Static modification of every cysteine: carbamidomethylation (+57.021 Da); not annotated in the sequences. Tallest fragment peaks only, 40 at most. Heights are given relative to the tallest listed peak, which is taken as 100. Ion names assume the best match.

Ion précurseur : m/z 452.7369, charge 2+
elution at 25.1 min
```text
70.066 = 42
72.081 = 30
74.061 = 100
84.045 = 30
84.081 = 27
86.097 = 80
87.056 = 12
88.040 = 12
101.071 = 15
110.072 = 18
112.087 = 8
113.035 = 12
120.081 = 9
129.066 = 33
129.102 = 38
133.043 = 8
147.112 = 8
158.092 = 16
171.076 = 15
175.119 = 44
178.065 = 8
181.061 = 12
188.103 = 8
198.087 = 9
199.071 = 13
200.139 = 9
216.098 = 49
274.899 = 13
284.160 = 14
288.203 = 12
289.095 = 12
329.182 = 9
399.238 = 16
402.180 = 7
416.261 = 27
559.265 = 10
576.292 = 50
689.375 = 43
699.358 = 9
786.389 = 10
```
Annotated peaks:
ion	m/z
a1	74.061
imm Q-NH3	84.045
imm L/I	86.097
imm N	87.056
imm Q	101.071
imm R-NH3	112.087
imm C(cam)	133.043
y1-NH3	158.092
y1	175.119
a2	188.103
b2-H2O	198.087
b2-NH3	199.071
b2	216.098
y2	288.203
internal CQ	289.095
b3	329.182
y3-NH3	399.238
internal LCQ	402.180
y3	416.261
y4-NH3	559.265
y4	576.292
y5	689.375
y6-NH3	786.389
Rank 1: TNLCQLR - firm, 99%
Chemical formula: C36H65N13O12S
Theoretical neutral mass: 903.4596 Da
Precursor mass error: -0.4 ppm
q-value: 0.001
Order not fixed by the main ion series: T1-N2

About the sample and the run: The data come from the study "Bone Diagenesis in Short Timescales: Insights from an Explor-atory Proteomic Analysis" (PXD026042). The sample was sourced from Rattus rattus. Sample details: material: limb bone; extract: acid-insoluble guanidine hydrochloride extract. Enzyme used for proteolysis: trypsin. Instrument used: Q Exactive HF.